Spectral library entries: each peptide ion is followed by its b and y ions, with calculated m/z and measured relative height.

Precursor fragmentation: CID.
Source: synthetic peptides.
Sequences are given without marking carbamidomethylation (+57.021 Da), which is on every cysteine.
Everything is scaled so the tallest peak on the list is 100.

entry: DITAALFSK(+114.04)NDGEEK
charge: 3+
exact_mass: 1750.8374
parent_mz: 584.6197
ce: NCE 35
mz: [229.118, 330.166, 462.219, 467.217, 472.240, 510.733, 640.810, 676.328, 691.289, 711.847, 738.852, 762.370]
intensity: [5, 1, 1, 2, 1, 2, 3, 4, 2, 7, 1, 100]
ion: ["b2", "b3", "y4", "y7^2", "b5", "y8^2", "y10^2", "y11^2", "y6", "y12^2", "b13^2", "y13^2"]

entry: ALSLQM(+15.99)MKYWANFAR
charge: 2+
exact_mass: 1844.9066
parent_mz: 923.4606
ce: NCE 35
mz: [272.160, 385.245, 393.224, 460.241, 507.267, 513.303, 528.275, 541.772, 578.305, 593.795, 634.812, 660.339, 667.313, 670.331, 727.352, 731.342, 764.384, 787.884, 791.379, 800.886, 831.400, 836.405, 887.942, 927.447, 1055.542, 1082.537, 1186.583, 1268.617, 1333.618, 1339.654, 1453.697, 1461.677, 1574.761, 1600.765, 1661.793, 1671.802]
intensity: [3, 5, 11, 3, 24, 18, 4, 1, 51, 4, 5, 13, 8, 3, 12, 13, 100, 67, 19, 8, 73, 7, 13, 44, 55, 31, 61, 20, 31, 11, 3, 20, 2, 3, 3, 7]
ion: ["b3", "b4", "y3", "b8^2", "y4", "b5", "y8^2", "b9^2", "y5", "y9^2", "b10^2", "b6", "y10^2", "b11^2", "b12^2", "y11^2", "y6", "y12^2", "b7", "b13^2", "y13^2", "b14^2", "y14^2", "y7", "y8", "b9", "y9", "b10", "y10", "b11", "b12", "y11", "y12", "b13", "y13", "b14"]

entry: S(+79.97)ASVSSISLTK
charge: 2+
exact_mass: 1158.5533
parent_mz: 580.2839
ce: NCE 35
mz: [239.043, 248.160, 281.184, 326.075, 361.245, 425.143, 448.277, 461.266, 512.175, 561.361, 648.393, 712.291, 735.425, 799.323, 834.493, 912.407, 921.525, 1013.455]
intensity: [13, 6, 3, 11, 6, 9, 32, 1, 7, 8, 22, 3, 100, 1, 34, 4, 12, 3]
ion: ["b2", "y2", "y5^2", "b3", "y3", "b4", "y4", "y9^2", "b5", "y5", "y6", "b7", "y7", "b8", "y8", "b9", "y9", "b10"]

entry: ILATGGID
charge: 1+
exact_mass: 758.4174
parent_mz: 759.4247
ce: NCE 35
mz: [304.150, 361.172, 399.260, 456.282, 462.219, 513.303, 533.257, 626.387, 646.341]
intensity: [1, 4, 11, 6, 32, 41, 39, 100, 4]
ion: ["y3", "y4", "b4", "b5", "y5", "b6", "y6", "b7", "y7"]

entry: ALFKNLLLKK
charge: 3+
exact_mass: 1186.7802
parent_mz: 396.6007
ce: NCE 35
mz: [147.113, 185.128, 251.192, 275.208, 307.734, 344.213, 364.755, 388.292, 428.803, 502.337, 558.879, 574.335, 687.419, 728.503, 800.503]
intensity: [3, 8, 2, 2, 1, 1, 2, 8, 8, 100, 16, 3, 15, 5, 1]
ion: ["y1", "b2", "y4^2", "y2", "y5^2", "b6^2", "y6^2", "y3", "y7^2", "y8^2", "y9^2", "b5", "b6", "y6", "b7"]